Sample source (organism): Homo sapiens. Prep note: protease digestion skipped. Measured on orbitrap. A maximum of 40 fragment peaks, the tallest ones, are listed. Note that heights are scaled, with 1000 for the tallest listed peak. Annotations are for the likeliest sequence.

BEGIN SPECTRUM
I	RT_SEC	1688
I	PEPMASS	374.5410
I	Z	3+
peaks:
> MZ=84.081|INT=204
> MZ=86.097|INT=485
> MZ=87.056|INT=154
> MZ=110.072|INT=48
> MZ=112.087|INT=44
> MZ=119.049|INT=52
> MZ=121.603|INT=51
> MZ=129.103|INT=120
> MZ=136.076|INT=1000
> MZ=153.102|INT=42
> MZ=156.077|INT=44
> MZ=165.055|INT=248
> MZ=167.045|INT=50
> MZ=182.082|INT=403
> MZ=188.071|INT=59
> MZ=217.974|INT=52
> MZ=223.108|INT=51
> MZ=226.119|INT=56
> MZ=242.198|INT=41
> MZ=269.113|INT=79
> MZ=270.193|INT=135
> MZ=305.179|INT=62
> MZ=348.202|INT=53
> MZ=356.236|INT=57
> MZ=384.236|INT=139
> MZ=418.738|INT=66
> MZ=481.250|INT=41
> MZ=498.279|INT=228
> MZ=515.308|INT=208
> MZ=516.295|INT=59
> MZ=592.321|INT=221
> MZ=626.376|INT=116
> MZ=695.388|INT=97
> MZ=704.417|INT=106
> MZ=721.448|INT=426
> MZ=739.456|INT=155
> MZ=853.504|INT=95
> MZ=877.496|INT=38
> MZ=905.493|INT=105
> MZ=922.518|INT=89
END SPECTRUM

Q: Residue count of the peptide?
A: Residues: 9.

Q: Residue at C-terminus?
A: Tyrosine, Y.

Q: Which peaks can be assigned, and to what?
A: 84.081 immonium K-17, 86.097 immonium L/I, 87.056 immonium N, 112.087 immonium R-17, 136.076 immonium Y, 182.082 y1, 242.198 a2, 269.113 y2, 270.193 b2, 305.179 b5-17^2, 384.236 b3, 418.738 b7-17^2, 481.250 b4-17, 498.279 b4, 626.376 b5, 721.448 b6-18, 739.456 b6, 853.504 b7, 922.518 b8-18

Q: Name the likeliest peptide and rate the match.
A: RLNNKINSY 99%

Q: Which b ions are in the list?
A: b2, b3, b4, b5, b6 and b7.

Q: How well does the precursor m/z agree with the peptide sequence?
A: Calculated m/z 374.5402 implies an error of +2.0 ppm.